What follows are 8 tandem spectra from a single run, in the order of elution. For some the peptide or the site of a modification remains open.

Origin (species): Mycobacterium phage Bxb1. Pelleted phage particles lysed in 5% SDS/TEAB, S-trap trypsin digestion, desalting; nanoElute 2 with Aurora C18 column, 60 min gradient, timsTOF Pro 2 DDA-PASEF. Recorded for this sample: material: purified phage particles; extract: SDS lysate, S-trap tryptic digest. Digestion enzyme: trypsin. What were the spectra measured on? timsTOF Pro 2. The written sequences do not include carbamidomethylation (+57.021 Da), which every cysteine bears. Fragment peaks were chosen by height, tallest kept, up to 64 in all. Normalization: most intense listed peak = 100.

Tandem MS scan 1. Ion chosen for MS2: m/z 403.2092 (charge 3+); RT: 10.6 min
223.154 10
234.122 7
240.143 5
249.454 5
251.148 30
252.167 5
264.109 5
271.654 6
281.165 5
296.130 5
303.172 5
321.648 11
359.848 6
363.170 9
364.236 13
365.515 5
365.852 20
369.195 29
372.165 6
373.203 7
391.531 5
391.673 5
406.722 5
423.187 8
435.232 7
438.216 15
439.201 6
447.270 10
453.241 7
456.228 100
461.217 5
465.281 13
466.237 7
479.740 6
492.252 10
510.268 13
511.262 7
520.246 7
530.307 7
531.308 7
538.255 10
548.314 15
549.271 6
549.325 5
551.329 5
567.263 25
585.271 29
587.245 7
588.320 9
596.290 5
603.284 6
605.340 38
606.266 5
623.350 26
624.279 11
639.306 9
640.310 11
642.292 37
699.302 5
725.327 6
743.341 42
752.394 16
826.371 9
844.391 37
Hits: {"LHITTGESGHR": 0.99}
Annotation: 223.154 -> a2+ | 251.148 -> b2+ | 303.172 -> b6-H2O++ | 321.648 -> y6++ | 363.170 -> y7-H2O++ | 364.236 -> b3+ | 365.515 -> y10+++ | 369.195 -> y3+ | 438.216 -> y4-H2O+ | 439.201 -> y4-NH3+ | 447.270 -> b4-H2O+ | 453.241 -> internal HITT | 456.228 -> y4+ | 465.281 -> b4+ | 548.314 -> b5-H2O+ | 567.263 -> y5-H2O+ | 585.271 -> y5+ | 605.340 -> b6-H2O+ | 623.350 -> b6+ | 624.279 -> y6-H2O+ | 642.292 -> y6+ | 725.327 -> y7-H2O+ | 743.341 -> y7+ | 752.394 -> b7+ | 826.371 -> y8-H2O+ | 844.391 -> y8+

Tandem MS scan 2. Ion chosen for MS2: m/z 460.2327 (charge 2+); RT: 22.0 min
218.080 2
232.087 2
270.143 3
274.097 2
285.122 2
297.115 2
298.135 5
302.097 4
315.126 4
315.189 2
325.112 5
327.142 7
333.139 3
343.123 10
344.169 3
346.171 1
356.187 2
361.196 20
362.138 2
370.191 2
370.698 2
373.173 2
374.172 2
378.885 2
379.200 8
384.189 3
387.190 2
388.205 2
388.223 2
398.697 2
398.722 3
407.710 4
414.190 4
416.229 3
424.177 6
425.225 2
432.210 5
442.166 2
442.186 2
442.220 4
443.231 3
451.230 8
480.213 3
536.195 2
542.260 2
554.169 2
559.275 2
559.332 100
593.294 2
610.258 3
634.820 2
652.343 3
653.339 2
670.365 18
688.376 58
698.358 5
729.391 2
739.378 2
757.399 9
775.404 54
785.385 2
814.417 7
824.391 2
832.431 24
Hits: {"SGSEVVWR": 0.99}
Annotation: 232.087 -> b3+ | 343.123 -> b4-H2O+ | 344.169 -> y2-NH3+ | 361.196 -> y2+ | 379.200 -> y6-H2O++ | 388.205 -> y6++ | 407.710 -> y7-H2O++ | 442.186 -> b5-H2O+ | 443.231 -> y3-NH3+ | 451.230 -> precursor-H2O++ | 559.275 -> b6+ | 559.332 -> y4+ | 670.365 -> y5-H2O+ | 688.376 -> y5+ | 757.399 -> y6-H2O+ | 775.404 -> y6+ | 814.417 -> y7-H2O+ | 832.431 -> y7+

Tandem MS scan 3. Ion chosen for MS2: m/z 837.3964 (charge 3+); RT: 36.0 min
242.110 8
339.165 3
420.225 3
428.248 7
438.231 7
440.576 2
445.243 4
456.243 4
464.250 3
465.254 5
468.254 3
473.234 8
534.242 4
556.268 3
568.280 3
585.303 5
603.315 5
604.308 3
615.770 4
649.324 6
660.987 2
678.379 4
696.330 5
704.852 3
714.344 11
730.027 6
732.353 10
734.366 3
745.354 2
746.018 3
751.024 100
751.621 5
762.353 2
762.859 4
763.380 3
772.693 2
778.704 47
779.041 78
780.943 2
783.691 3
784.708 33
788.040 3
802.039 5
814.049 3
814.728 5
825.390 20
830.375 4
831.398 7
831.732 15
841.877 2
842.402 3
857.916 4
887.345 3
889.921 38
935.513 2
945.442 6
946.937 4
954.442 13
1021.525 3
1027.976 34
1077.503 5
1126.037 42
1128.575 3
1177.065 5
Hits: {"ASTPVFEPGTDSHYSNAATLLM[+15.9949]GK": 0.90}
Annotation: 242.110 -> b3-H2O+ | 339.165 -> b4-H2O+ | 428.248 -> a5+ | 438.231 -> b5-H2O+ | 445.243 -> internal TPVF | 456.243 -> b5+ | 464.250 -> y4+ | 473.234 -> internal PVFE | 585.303 -> b6-H2O+ | 603.315 -> b6+ | 678.379 -> y6+ | 696.330 -> y13-NH3++ | 704.852 -> y13++ | 714.344 -> b7-H2O+ | 732.353 -> b7+ | 751.024 -> y21+++ | 762.353 -> y14++ | 762.859 -> y14++ isotope | 784.708 -> y22+++ | 831.398 -> precursor-H2O+++ | 831.732 -> precursor-NH3+++ | 857.916 -> y17-CH4SO++ | 889.921 -> y17++ | 945.442 -> y18-H2O++ | 954.442 -> y18++ | 1021.525 -> y10+ | 1027.976 -> y19++ | 1077.503 -> y20++ | 1126.037 -> y21++

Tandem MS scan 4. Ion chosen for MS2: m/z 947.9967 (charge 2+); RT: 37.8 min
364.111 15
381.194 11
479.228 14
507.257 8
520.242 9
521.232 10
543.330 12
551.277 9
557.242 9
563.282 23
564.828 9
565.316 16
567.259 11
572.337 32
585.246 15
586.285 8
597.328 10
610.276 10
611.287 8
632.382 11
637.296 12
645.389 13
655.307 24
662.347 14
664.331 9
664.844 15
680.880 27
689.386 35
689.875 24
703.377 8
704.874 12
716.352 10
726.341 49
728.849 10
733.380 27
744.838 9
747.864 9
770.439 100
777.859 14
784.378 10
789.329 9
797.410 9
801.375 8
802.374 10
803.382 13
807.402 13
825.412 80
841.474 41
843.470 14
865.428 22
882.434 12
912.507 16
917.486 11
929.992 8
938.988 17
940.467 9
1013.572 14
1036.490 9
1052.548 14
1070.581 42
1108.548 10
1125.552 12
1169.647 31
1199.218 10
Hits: {"GYVYTAAVGTAAPTPSQLK": 0.90}
Annotation: 572.337 -> y5+ | 637.296 -> b6-H2O+ | 655.307 -> b6+ | 726.341 -> b7+ | 770.439 -> y7+ | 807.402 -> b8-H2O+ | 825.412 -> b8+ | 841.474 -> y8+ | 882.434 -> b9+ | 912.507 -> y9+ | 938.988 -> precursor-H2O++ | 1070.581 -> y11+ | 1125.552 -> b12+ | 1169.647 -> y12+

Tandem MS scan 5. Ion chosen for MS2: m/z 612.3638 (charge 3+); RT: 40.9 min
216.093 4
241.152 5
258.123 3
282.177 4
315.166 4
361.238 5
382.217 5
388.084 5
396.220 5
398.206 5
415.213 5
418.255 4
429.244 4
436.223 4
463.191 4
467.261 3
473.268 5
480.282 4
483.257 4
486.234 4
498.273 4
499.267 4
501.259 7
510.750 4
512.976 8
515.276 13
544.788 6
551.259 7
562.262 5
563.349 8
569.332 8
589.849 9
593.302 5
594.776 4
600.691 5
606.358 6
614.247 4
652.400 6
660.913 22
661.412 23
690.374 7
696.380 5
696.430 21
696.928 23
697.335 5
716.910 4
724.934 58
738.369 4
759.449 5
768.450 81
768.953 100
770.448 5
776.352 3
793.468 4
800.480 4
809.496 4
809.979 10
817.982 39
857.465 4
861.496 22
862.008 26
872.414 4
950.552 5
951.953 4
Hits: {"LSVSGAVPGQIATLRLPR": 0.90}
Annotation: 282.177 -> b3-H2O+ | 315.166 -> internal VSGA | 396.220 -> internal PGQI | 467.261 -> internal PGQIA | 515.276 -> b6+ | 606.358 -> precursor-H2O+++ | 652.400 -> y12-NH3++ | 660.913 -> y12++ | 661.412 -> y12++ isotope | 696.430 -> y13++ | 696.928 -> y13++ isotope | 716.910 -> b15-H2O++ | 724.934 -> y14++ | 759.449 -> y15-H2O++ | 768.450 -> y15++ | 768.953 -> y15++ isotope | 809.496 -> y7-NH3+ | 817.982 -> y16++ | 861.496 -> y17++

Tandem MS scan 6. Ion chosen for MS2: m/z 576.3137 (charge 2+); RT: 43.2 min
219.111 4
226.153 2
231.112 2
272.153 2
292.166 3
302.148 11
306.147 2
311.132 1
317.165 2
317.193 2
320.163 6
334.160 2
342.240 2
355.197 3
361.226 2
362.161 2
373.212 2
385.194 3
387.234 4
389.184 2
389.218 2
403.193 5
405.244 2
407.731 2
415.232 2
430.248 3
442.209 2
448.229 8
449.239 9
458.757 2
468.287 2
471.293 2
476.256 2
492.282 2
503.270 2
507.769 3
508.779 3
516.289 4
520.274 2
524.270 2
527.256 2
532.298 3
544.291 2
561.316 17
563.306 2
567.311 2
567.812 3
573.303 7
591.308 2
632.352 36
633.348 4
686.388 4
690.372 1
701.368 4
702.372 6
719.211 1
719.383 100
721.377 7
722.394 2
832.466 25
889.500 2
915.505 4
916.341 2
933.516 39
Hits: {"AFTISAIMAAR": 0.99}
Annotation: 219.111 -> b2+ | 292.166 -> a3+ | 302.148 -> b3-H2O+ | 317.193 -> y3+ | 320.163 -> b3+ | 407.731 -> y8-H2O++ | 415.232 -> b4-H2O+ | 448.229 -> y4+ | 449.239 -> internal FTIS | 492.282 -> a5+ | 520.274 -> b5+ | 544.291 -> y5-NH3+ | 561.316 -> y5+ | 567.311 -> precursor-H2O++ | 567.812 -> precursor-H2O++ isotope | 573.303 -> b6-H2O+ | 591.308 -> b6+ | 632.352 -> y6+ | 686.388 -> b7-H2O+ | 701.368 -> y7-H2O+ | 719.383 -> y7+ | 832.466 -> y8+ | 915.505 -> y9-H2O+ | 933.516 -> y9+

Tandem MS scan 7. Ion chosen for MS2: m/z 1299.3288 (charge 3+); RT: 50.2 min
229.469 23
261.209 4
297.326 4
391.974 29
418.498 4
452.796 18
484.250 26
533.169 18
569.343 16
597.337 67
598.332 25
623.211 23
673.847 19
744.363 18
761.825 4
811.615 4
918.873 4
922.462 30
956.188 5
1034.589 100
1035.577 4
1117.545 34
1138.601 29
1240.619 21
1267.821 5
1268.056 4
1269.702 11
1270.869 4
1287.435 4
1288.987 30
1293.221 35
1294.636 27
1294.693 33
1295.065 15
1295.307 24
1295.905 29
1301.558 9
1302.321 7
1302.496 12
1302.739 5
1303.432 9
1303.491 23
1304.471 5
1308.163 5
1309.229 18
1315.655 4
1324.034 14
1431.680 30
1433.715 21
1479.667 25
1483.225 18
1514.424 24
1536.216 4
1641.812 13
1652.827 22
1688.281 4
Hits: {"AAGGLNLPQLVGNASGLEGDDLSIETATNVDGGRPYVVR": 0.60}
Annotation: 484.250 -> b6+ | 597.337 -> b7+ | 1034.589 -> b11+ | 1117.545 -> y21++ | 1315.655 -> y12-NH3+ | 1431.680 -> y28++ | 1641.812 -> y32-NH3++

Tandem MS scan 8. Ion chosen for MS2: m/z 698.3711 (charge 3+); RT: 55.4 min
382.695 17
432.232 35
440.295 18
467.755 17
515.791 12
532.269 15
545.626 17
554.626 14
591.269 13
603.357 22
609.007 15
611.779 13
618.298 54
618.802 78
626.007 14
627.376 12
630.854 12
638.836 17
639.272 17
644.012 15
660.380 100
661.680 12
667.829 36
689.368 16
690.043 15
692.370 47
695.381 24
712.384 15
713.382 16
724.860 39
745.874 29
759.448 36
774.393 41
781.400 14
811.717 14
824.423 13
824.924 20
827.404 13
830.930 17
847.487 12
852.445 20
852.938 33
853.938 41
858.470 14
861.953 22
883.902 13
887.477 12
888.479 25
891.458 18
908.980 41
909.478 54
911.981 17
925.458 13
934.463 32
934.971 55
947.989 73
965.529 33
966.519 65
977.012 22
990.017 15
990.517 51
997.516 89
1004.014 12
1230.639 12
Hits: {"ISM[+15.9949]LDKIYIHPRYNWK": 0.90}
Annotation: 432.232 -> y6++ | 638.836 -> y9++ | 692.370 -> precursor-H2O+++ | 695.381 -> y10++ | 990.517 -> y15++